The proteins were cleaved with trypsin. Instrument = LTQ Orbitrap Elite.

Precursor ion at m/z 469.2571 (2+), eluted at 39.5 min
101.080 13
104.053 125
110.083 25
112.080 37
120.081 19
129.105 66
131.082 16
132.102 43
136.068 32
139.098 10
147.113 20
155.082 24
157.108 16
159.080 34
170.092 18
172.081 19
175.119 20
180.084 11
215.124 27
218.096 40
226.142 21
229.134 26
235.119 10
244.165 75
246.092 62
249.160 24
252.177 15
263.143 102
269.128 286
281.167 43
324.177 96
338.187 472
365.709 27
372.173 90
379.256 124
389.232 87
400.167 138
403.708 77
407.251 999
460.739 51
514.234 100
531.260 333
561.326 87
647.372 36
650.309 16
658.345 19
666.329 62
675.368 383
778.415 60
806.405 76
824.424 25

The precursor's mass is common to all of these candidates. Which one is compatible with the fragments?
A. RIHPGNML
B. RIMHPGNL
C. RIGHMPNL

Option A, RIHPGNML.

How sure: high
Fragment ions:
mz,ion
104.053,immonium M
132.102,y1
155.082,int. PG
218.096,int. NM-CO
235.119,int. HP
246.092,int. NM
263.143,y2
281.167,b5++
338.187,b6++
379.256,a3
400.167,int. PGNM
403.708,b7++
407.251,b3
460.739,precursor-NH3++
514.234,y5-NH3
531.260,y5
561.326,b5
647.372,a6
658.345,b6-NH3
675.368,b6
778.415,a7
806.405,b7